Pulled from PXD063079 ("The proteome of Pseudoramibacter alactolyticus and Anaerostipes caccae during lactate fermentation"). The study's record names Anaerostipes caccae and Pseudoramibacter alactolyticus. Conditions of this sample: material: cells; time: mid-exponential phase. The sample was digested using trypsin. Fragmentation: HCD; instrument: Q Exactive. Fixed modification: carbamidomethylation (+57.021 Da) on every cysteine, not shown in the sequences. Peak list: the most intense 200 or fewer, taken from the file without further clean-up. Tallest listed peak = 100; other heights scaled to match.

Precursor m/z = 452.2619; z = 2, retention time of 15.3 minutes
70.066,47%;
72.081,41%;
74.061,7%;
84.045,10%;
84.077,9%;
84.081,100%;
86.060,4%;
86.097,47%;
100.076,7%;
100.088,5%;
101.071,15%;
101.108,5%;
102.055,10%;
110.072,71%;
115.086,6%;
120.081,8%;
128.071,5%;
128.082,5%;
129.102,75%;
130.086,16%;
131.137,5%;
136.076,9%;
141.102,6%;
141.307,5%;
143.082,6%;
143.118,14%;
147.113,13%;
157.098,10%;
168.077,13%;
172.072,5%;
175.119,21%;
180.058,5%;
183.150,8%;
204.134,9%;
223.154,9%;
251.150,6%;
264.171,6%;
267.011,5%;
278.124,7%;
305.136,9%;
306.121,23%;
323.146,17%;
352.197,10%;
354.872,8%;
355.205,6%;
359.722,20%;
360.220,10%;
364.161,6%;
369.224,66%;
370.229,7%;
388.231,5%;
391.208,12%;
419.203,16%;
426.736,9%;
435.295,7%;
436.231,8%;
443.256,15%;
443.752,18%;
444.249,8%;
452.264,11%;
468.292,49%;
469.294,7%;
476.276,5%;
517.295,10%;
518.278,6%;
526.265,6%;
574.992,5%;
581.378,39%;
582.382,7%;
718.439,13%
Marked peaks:
70.066: imm(P)
72.081: imm(V)
84.045: imm(Q-NH3)
86.097: imm(L/I)
101.071: a1
110.072: imm(H)
168.077: b2-H2O
175.119: y1
223.154: internal HI-CO
251.150: internal HI
305.136: b3-H2O
306.121: b3-NH3
323.146: b3
352.197: y3-NH3
359.722: y6^2
360.220: y6^2 13C
369.224: y3
370.229: y3 13C
388.231: y7^2
419.203: b4-NH3
436.231: b4
443.256: precursor-H2O^2
443.752: precursor-NH3^2
444.249: precursor-NH3^2 13C
452.264: precursor^2
468.292: y4
469.294: y4 13C
518.278: b5-NH3
581.378: y5
582.382: y5 13C
718.439: y6
Shortlist: {"QGHIVPPR": 0.99}
Theoretical neutral mass: 902.5086 Da
Error: +0.7 ppm
Protein: Methionine aminopeptidase (map, B0MJD9)
Residues: 36-43
Measured neutral mass: 902.509 Da